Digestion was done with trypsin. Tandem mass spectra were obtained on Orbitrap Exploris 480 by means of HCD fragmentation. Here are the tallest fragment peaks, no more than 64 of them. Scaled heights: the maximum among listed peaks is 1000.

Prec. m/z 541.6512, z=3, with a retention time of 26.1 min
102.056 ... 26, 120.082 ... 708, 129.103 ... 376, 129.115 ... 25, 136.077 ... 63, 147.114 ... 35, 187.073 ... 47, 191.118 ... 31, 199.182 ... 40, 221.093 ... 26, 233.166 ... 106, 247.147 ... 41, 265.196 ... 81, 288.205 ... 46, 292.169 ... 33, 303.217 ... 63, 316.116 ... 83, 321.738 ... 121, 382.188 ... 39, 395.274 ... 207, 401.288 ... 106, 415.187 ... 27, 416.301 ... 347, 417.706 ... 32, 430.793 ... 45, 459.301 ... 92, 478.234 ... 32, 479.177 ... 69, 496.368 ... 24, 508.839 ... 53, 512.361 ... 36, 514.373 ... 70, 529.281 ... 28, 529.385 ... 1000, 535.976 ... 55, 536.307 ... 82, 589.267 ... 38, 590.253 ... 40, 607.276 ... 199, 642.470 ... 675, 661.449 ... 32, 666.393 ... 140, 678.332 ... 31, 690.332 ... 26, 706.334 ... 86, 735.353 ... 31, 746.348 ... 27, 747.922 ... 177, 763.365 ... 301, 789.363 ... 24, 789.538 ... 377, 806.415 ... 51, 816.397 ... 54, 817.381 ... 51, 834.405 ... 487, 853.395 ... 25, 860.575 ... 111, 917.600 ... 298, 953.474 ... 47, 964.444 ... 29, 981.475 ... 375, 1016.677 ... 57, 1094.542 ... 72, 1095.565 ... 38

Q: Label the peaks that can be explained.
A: 102.056 is E immonium, 120.082 is F immonium, 129.103 is y1-H2O, 129.115 is R immonium, 136.077 is Y immonium, 147.114 is y1, 187.073 is int GE, 221.093 is int YG, 265.196 is y4²⁺, 292.169 is b2, 303.217 is y2, 316.116 is int GEE, 321.738 is y5²⁺, 382.188 is b7²⁺, 395.274 is y6²⁺, 415.187 is int GEEV, 416.301 is y3, 417.706 is b8²⁺, 430.793 is y7²⁺, 459.301 is y8²⁺, 478.234 is b4, 479.177 is int YGEE, 508.839 is y9²⁺, 512.361 is y4-NH3, 529.385 is y4, 535.976 is p-NH3³⁺, 536.307 is p-NH3³⁺ isotope, 589.267 is b5-H2O, 590.253 is b5-NH3, 607.276 is b5, 642.470 is y5, 666.393 is y12²⁺, 746.348 is b7-NH3, 747.922 is y13²⁺, 763.365 is b7, 789.538 is y6, 806.415 is a8, 816.397 is b8-H2O, 817.381 is b8-NH3, 834.405 is b8, 860.575 is y7, 917.600 is y8, 953.474 is a9, 964.444 is b9-NH3, 981.475 is b9, 1016.677 is y9

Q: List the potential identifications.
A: KYGEEVGAFIILRK, confident, 99%